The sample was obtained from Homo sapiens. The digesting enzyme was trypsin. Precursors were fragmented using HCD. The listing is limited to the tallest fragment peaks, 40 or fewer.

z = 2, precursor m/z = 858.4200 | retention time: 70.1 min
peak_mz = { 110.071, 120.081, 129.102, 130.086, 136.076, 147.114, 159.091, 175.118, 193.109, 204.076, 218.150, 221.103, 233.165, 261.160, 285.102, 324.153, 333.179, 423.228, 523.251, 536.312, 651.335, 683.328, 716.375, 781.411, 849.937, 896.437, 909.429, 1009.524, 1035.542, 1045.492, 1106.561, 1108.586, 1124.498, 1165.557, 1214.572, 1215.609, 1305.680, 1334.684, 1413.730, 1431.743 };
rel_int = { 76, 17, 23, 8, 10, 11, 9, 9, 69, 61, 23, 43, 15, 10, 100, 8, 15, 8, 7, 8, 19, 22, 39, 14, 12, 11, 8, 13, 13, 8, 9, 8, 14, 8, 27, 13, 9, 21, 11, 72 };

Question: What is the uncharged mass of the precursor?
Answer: Applying (m/z − 1.00728) × 2 yields 1714.825 Da.

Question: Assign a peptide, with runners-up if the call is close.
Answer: HM[+15.9949]PPEVLDTFSIDAK
Match confidence: high

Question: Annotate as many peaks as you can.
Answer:
285.10	b2
110.07	Imm-H
1431.74	y13
221.10	b2-64
716.38	y13^2
129.10	y1-18
218.15	y2
683.33	b12-18^2
1334.68	y12
651.34	internal PPEVLD
120.08	Imm-F
333.18	y3
781.41	y7
1009.52	y9
1413.73	y13-18
896.44	y8
147.11	y1
324.15	internal PPE
423.23	internal PPEV
1108.59	y10
536.31	internal PPEVL
130.09	y1-17

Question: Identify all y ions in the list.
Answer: y1, y2, y3, y7, y8, y9, y10, y12 and y13.

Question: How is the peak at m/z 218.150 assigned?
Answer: What appears at m/z 218.150 is y2, namely the last 2 residues (AK), charge 1+.

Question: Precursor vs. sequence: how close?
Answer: m/z (calc) = 858.4191; error = +1.1 ppm.